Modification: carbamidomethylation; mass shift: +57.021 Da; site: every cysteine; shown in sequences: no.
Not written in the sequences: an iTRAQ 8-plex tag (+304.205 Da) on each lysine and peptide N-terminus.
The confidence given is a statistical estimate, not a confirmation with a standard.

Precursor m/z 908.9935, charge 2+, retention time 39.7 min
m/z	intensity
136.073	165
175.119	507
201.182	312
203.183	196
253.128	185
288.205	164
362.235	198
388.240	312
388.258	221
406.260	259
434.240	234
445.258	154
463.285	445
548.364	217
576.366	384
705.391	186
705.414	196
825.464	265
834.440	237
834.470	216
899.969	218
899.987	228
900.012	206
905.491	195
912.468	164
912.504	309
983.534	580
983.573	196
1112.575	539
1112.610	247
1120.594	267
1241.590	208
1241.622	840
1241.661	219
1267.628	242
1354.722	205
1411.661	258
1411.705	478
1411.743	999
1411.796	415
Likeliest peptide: TGIEEASGAFVYLR
Confidence: confident
Molecular formula: C75[13C]7H129N20[15N]O25 | Precursor error: +2.8 ppm | Share of listed intensity explained: 58% | Organism: Felis catus | Observed mass: 1815.972 Da | Residues the ladder does not order: G8-A9, V11-Y12
Ions assigned: 136.07 [Y immonium], 175.12 [y(1)], 288.21 [y(2)], 406.26 [b(1)], 434.24 [y(3)-17], 463.29 [b(2)], 548.36 [a(3)], 576.37 [b(3)], 705.41 [b(4)], 825.46 [y(7)], 834.44 [b(5)], 899.99 [p-18^2], 905.49 [b(6)], 912.50 [y(8)], 983.53 [y(9)], 1112.58 [y(10)], 1120.59 [b(9)], 1241.62 [y(11)], 1267.63 [b(10)], 1354.72 [y(12)], 1411.71 [y(13)]

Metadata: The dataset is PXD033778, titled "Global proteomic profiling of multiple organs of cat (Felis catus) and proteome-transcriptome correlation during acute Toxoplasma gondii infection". Species of origin: Felis catus. Experimental condition: time: 7 days post-infection. Digest: trypsin. MS used: TripleTOF 5600.